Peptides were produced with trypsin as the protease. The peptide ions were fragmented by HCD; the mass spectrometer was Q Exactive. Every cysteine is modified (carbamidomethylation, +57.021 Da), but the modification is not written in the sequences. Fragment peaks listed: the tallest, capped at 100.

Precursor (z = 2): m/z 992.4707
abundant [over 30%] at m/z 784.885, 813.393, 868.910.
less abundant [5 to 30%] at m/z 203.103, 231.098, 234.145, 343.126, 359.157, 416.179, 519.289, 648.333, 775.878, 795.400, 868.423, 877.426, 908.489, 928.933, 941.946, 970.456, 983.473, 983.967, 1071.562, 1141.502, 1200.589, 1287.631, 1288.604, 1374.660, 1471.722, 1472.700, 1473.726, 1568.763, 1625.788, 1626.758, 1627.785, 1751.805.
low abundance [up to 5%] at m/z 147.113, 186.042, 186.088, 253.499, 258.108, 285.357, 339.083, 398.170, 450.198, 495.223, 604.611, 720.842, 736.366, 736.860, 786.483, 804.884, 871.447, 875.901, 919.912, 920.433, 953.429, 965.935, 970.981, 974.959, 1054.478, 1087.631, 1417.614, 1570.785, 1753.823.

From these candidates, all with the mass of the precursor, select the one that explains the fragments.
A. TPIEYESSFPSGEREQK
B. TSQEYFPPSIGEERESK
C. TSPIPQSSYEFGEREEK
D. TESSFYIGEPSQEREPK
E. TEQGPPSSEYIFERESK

E: TEQGPPSSEYIFERESK. Matched b and y fragment ions: 3 for A, 6 for B, 2 for C, 5 for D and 23 for E.

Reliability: high
Peak labels:
  147.113 y1
  234.145 y2
  519.289 y4
  648.333 y5
  795.400 y6
  908.489 y7
  1071.562 y8
  1200.589 y9
  1287.631 y10
  1374.660 y11
  1471.722 y12
  736.366 y12++
  1568.763 y13
  784.885 y13++
  1625.788 y14
  813.393 y14++
  1753.823 y15
  877.426 y15++
  941.946 y16++
  231.098 b2
  359.157 b3
  416.179 b4
  875.901 b15++
  775.878 y13-H2O++
  804.884 y14-NH3++
  868.423 y15-H2O++
  868.910 y15-NH3++
  398.170 b4-H2O
  495.223 b5-H2O
  203.103 a2
  983.473 precursor-H2O++
  983.967 precursor-NH3++
  186.088 internal QG
  258.108 internal EQ